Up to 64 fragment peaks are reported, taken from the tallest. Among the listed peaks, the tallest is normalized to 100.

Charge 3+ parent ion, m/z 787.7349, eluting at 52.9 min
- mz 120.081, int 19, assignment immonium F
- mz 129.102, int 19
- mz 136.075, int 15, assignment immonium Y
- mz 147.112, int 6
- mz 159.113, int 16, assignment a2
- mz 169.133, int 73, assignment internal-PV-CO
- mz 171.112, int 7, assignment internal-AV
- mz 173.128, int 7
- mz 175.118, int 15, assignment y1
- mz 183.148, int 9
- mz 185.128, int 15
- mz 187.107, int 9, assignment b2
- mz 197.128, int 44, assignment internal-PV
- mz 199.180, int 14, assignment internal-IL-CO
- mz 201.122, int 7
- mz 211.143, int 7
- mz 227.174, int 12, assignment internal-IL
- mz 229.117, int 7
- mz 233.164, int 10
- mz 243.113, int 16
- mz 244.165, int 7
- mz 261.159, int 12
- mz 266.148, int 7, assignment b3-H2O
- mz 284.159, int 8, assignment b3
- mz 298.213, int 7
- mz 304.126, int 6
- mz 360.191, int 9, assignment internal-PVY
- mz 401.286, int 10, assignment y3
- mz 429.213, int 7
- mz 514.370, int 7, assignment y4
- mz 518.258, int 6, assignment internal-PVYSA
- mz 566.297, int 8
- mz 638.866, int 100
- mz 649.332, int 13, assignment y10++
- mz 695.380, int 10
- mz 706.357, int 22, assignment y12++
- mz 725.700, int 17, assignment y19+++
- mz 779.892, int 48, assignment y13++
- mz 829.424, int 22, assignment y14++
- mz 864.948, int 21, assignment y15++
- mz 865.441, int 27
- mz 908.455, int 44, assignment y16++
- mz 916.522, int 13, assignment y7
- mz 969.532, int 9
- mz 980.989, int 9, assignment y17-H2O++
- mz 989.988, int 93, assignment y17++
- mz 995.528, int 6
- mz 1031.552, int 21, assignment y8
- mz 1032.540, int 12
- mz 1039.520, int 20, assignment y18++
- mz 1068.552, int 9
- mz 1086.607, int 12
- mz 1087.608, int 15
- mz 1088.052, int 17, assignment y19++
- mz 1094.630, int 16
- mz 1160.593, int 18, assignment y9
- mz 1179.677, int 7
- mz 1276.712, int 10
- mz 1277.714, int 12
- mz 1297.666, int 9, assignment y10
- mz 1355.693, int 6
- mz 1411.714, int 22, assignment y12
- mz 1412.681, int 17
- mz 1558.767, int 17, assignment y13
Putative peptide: VSPVYSAVFGGHEDC[Carbamidomethyl]LEILLR
Reliability: 99%
Competing matches: none
Formula: C106H165N27O32S
Calculated mass: 2360.1835 Da
Precursor error: -0.3 ppm
Share of listed intensity explained: 62%

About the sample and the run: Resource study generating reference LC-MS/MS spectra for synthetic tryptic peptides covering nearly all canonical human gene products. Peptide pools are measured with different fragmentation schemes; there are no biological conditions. The sample: run type: standard. The spectra were recorded with HCD fragmentation. Origin: chemical peptide synthesis.